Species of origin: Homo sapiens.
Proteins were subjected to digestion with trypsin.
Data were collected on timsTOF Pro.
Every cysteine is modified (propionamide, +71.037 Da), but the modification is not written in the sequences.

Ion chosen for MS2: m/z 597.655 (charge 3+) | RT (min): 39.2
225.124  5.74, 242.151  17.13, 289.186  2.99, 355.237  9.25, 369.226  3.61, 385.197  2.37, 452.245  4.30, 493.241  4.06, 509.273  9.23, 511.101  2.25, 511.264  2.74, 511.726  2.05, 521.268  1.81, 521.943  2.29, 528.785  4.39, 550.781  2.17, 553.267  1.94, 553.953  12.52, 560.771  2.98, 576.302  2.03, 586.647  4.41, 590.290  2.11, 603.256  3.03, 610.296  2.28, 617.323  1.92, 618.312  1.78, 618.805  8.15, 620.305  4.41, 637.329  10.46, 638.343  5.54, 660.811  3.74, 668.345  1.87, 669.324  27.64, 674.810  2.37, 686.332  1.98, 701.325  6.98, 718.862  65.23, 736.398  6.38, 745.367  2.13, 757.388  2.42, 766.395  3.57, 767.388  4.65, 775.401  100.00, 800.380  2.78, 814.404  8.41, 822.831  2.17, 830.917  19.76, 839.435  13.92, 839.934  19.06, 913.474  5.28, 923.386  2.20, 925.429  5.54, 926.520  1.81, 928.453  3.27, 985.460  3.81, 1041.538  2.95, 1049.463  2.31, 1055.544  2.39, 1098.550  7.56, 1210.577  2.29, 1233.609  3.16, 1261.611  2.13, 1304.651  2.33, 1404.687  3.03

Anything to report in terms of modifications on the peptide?
No reportable modification.

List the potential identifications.
1) LQIVTNRDDVQGYAAK, 99%

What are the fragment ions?
y14^2 = 775.401 | y13^2 = 718.862 | y12^2 = 669.324 | y15-NH3^2 = 830.917 | y15^2 iso1 = 839.934 | b2 = 242.151 | y15^2 = 839.435 | y6 = 637.329 | b3 = 355.237 | y5 = 509.273 | b15-NH3^2 = 814.404 | y11^2 = 618.805 | y7 = 736.398 | b2-NH3 = 225.124 | y6-NH3 = 620.305 | y4 = 452.245 | y12-NH3^2 = 660.811 | y14-H2O^2 = 766.395 | y3 = 289.186 | b9 = 1055.544 | y11-NH3^2 = 610.296 | y10-NH3^2 = 553.267

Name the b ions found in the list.
b2, b3 and b9.

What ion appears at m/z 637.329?
The peak at m/z 637.329 is y6: the last 6 residues (QGYAAK), charge 1+.